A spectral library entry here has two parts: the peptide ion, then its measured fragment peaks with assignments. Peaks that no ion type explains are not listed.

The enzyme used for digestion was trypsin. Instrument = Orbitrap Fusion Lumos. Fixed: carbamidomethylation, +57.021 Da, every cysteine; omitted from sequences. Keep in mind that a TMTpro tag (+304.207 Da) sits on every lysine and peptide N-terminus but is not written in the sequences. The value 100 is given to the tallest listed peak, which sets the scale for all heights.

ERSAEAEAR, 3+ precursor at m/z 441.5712
175.119   59% = y1
229.129   18% = y2-NH3
246.156   100% = y2
295.682   11% = b2^2+
305.215   14% = cleaved tag
439.239   18% = b5^2+
445.229   21% = y8^2+
446.235   42% = y4
539.278   57% = b7^2+
646.315   13% = y6
660.364   11% = b3-NH3
733.348   36% = y7
860.444   11% = b5-NH3
872.420   19% = y8-NH3
Match confidence: very high

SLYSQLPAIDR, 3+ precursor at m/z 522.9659
136.075   26% = imm. Y
169.097   7% = internal PA
175.119   17% = y1
216.098   8% = internal SQ
273.120   3% = y2-NH3
282.181   5% = internal LPA
286.163   15% = y5^2+
290.146   2% = y2
305.215   3% = cleaved tag
392.248   16% = b1
397.207   3% = internal PAID
403.229   6% = y3
474.266   18% = y4
477.336   8% = a2
487.321   4% = b2-H2O
505.330   60% = b2
554.294   6% = y5-NH3
571.319   100% = y5
668.393   35% = b3
684.401   10% = y6
737.416   16% = b4-H2O
755.425   13% = b4
795.434   2% = y7-NH3
812.458   3% = y7
855.488   6% = a5
865.470   6% = b5-H2O
883.484   21% = b5
899.491   4% = y8
Match confidence: very high

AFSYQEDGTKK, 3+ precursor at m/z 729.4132
305.214   74% = cleaved tag
376.251   100% = b1
451.320   70% = y1
521.349   99% = y4^2+
523.321   30% = b2
610.351   42% = b3
723.407   23% = parent-H2O^3+
723.736   38% = parent-NH3^3+
773.413   20% = b4
901.477   47% = b5
905.992   40% = y10^2+
1145.542   75% = b7
Match confidence: very high

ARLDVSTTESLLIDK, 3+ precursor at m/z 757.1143
201.124   3% = internal SL
227.175   3% = internal LL
305.214   8% = cleaved tag
323.221   3% = b3^2+
380.735   31% = b4^2+
451.319   61% = y1
473.785   5% = b6^2+
566.346   86% = y2
574.829   8% = b8^2+
639.352   48% = b9^2+
673.864   41% = b10-H2O^2+
679.429   73% = y3
682.869   100% = b10^2+
730.406   46% = b11-H2O^2+
739.411   54% = b11^2+
792.511   42% = y4
795.953   24% = b12^2+
852.496   5% = b13^2+
852.996   7% = b13^2+ isotope
905.588   10% = y5
910.009   4% = b14^2+
992.623   5% = y6
1121.678   5% = y7
1249.706   6% = a9
1277.705   9% = b9
1346.715   8% = b10-H2O
1364.733   11% = b10
1449.818   14% = a11
1477.818   13% = b11
1562.902   3% = a12
1590.895   7% = b12
1818.995   3% = b14
Match confidence: very high